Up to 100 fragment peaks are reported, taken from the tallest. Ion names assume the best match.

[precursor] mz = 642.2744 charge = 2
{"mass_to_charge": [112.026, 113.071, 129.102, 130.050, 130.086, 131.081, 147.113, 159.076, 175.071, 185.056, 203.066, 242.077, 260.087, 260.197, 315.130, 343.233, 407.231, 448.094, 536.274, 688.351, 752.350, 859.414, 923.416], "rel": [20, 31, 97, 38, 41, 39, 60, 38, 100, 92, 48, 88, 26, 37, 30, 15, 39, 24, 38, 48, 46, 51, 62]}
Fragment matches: y1 = 147.113, y2 = 260.197, y3 = 407.231, y4 = 536.274, y6 = 752.350, y8 = 923.416, b2 = 203.066, b3 = 260.087, y1-18 = 129.102, y1-17 = 130.086, y3-64 = 343.233, y6-64 = 688.351, y8-64 = 859.414, b2-18 = 185.056, b3-18 = 242.077, a2 = 175.071, internal GT-28 = 131.081, internal GT = 159.076
Matches:
1. DSGTGNSEEM[+15.9949]LK 0.99
Modifications: oxidation on M10; Error: -0.4 ppm; Explained intensity: 87%; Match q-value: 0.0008; Measured neutral mass: 1282.534 Da; Cleavage: one end was not made by the enzyme; Order not shown by the fragments: D1-S2, G5-N6, S7-E8

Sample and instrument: organism=Synechococcus elongatus PCC 7942 = FACHB-805. Sample details: strain: PCC 7942; material: isolated thylakoid membranes; genotype: wild type; medium: BG11; treatment: growth light (40 µmol photons m-2 s-1); time: 14 days. The protease here was trypsin. Mass spectrometer used: Q Exactive.